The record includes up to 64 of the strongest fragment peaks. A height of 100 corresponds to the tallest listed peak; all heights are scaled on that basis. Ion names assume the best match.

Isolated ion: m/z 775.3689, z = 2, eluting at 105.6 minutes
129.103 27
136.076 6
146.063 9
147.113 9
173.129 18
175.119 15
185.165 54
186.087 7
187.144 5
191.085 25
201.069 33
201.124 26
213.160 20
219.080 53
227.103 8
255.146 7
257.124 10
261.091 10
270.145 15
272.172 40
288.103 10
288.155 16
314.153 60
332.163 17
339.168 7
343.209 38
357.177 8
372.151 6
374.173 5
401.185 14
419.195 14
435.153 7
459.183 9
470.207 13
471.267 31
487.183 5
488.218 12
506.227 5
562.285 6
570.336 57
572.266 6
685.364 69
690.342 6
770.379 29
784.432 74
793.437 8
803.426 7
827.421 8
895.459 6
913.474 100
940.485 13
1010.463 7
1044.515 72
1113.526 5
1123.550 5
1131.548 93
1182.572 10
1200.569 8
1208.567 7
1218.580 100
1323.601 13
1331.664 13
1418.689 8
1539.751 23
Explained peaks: {"175.119": "y1", "272.172": "y2", "343.209": "y3", "471.267": "y4", "570.336": "y5", "685.364": "y6", "784.432": "y7", "913.474": "y8", "1044.515": "y9", "1131.548": "y10", "1218.580": "y11", "1331.664": "y12", "1418.689": "y13", "219.080": "b2", "332.163": "b3", "419.195": "b4", "506.227": "b5", "255.146": "y2-NH3", "895.459": "y8-H2O", "1200.569": "y11-H2O", "201.069": "b2-H2O", "314.153": "b3-H2O", "401.185": "b4-H2O", "488.218": "b5-H2O", "191.085": "a2", "173.129": "SL-CO internal", "201.124": "SL internal", "261.091": "ME internal", "270.145": "SLS-H2O internal", "288.155": "SLS internal", "435.153": "SSME internal"}
Interpretation: MSLSSMEVDVQAPR
Probability correct: 0.99
Other possibilities: none close
Theoretical neutral mass: 1548.7276 Da
Observed mass: 1548.723 Da
Residues the ladder does not order: none
Probably co-isolated: LVSDGQALPEMEIHLQTNAEK, charge 3, m/z 775.06; its peaks: y1 147.113, b2 213.160, y5 562.285, y6 690.342, y7 803.426, y8 940.485, y13 1539.751

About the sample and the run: The study covers Homo sapiens and Mus musculus. The protein sample was treated with trypsin for digestion. Which instrument? Q Exactive.